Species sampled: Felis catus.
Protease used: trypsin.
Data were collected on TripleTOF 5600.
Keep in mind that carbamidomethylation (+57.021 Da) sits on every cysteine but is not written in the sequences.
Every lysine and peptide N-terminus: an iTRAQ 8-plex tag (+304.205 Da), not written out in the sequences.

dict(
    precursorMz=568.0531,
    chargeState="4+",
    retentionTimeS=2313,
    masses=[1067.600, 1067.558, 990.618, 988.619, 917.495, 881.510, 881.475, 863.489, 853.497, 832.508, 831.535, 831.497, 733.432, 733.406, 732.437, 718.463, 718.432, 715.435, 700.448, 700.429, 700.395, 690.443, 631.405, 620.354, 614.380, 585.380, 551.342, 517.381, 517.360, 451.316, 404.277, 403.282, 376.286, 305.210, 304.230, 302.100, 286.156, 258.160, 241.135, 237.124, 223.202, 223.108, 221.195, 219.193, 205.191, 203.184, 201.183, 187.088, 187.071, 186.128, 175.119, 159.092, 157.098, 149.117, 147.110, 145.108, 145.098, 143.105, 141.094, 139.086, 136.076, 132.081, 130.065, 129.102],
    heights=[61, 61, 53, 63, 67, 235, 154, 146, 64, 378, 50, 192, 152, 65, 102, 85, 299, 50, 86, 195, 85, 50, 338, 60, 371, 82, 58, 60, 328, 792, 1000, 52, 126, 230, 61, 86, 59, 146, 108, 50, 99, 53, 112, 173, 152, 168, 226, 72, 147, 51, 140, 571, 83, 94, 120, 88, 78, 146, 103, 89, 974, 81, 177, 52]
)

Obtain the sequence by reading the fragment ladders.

Precursor at m/z 568.0531 and 4+, hence neutral mass 2268.183 Da.

Stepping through the y ions from the C-terminus, beginning from water plus a proton (19.018):
y1 451.316: +432.298 = K(+304.21)
y2 614.380: +163.064 = Y
y3 715.435: +101.055 = T
y5 917.495: +202.060 = a gap that could be A + M, or D + S
Delta (MH+ - last y): 1351.70 = an unread stretch

b ions: N-terminus first, starting mass one proton (1.007):
b1 404.277: +403.270 = V with the terminal +304.21
b2 517.360: +113.083 = L/I
b3 631.405: +114.045 = N
b4 718.432: +87.027 = S
b5 881.510: +163.078 = Y
b6 1067.600: +186.090 = W

Between the cleavages of b 1067.600 and y 917.495, by the precursor mass: 285.10 = an unread stretch

These singly charged ions give only part of the sequence: VLNSYW[285.10 Da][202.060 Da]TYK. Leu and Ile weigh the same, so both are written L.

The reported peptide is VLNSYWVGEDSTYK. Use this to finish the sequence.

Gap 285.10 -> VGE (285.132)
Gap 202.060 -> DS (202.059)
Calculated mass 2268.189 Da; observed 2268.183 Da.

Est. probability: 99%
Assignments: 404.277 [b1], 136.076 [imm(Y)], 451.316 [y1], 159.092 [imm(W)], 614.380 [y2], 631.405 [b3], 517.360 [b2], 718.432 [b4], 881.510 [b5], 305.210 [intact tag], 700.429 [b4-18], 187.071 [internal-GE], 258.160 [internal-WV-28], 863.489 [b5-18], 376.286 [a1], 302.100 [internal-GED], 157.098 [internal-VG], 917.495 [y5], 1067.600 [b6], 286.156 [internal-WV], 129.102 [internal-VG-28], 715.435 [y3], 690.443 [a4]